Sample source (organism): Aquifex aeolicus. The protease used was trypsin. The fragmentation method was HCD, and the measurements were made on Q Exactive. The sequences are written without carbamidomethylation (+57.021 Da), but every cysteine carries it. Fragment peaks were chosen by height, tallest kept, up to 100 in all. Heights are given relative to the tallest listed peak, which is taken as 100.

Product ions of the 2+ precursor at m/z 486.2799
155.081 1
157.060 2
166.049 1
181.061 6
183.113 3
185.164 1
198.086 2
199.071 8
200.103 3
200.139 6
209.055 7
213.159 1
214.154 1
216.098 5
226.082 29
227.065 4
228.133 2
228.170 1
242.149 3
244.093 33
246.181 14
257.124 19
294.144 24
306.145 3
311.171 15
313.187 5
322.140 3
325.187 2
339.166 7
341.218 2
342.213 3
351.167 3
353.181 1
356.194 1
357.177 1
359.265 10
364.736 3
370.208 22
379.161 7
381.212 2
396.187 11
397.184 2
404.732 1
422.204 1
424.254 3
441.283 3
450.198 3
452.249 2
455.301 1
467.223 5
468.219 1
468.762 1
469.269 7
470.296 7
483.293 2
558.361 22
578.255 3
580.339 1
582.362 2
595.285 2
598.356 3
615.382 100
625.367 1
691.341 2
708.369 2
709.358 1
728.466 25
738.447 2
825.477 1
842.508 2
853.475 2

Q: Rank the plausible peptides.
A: {"ENIGAQLVK": 0.99}

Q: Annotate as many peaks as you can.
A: 185.164 internal LV-CO, 200.103 internal AQ, 200.139 internal NI-CO, 213.159 internal LV, 214.154 internal QL-CO, 216.098 a2, 226.082 b2-H2O, 227.065 b2-NH3, 228.133 internal NI, 228.170 y2-H2O, 242.149 internal QL, 244.093 b2, 246.181 y2, 257.124 internal GAQ, 313.187 internal AQL, 339.166 b3-H2O, 341.218 internal QLV, 356.194 internal NIGA, 357.177 b3, 359.265 y3, 364.736 y7(2+), 370.208 internal IGAQ, 396.187 b4-H2O, 467.223 b5-H2O, 470.296 y4-NH3, 558.361 y5, 595.285 b6-H2O, 598.356 y6-NH3, 615.382 y6, 708.369 b7-H2O, 709.358 b7-NH3, 728.466 y7, 825.477 y8-NH3, 842.508 y8